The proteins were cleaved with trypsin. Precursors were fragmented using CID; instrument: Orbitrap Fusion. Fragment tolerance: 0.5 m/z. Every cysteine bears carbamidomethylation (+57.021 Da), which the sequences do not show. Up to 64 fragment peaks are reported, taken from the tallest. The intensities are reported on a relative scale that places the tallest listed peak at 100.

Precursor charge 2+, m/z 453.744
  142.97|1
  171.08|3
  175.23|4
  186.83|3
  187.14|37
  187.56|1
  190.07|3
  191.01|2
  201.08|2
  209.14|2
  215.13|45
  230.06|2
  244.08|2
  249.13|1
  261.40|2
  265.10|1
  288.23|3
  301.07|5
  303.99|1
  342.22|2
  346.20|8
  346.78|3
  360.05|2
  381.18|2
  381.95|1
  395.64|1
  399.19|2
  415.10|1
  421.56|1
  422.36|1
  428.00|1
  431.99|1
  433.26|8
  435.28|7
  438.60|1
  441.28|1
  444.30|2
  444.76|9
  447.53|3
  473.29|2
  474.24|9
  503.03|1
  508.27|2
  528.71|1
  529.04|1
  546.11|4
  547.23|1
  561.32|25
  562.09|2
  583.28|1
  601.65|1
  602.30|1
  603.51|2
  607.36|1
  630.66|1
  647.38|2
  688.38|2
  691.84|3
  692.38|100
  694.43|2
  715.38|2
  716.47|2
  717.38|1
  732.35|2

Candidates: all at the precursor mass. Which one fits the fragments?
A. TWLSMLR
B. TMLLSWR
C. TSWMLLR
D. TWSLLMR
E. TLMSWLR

E, that is, TLMSWLR. Matched b and y ions per candidate: 3 for A, 5 for B, 4 for C, 4 for D and 10 for E.

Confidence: 95%
Ion assignments:
m/z 175.23: y1+
m/z 187.14: a2+
m/z 215.13: b2+
m/z 288.23: y2+
m/z 346.20: b3+
m/z 346.78: y5++
m/z 433.26: b4+
m/z 444.76: parent-H2O++
m/z 474.24: y3+
m/z 561.32: y4+
m/z 692.38: y5+
m/z 732.35: b6+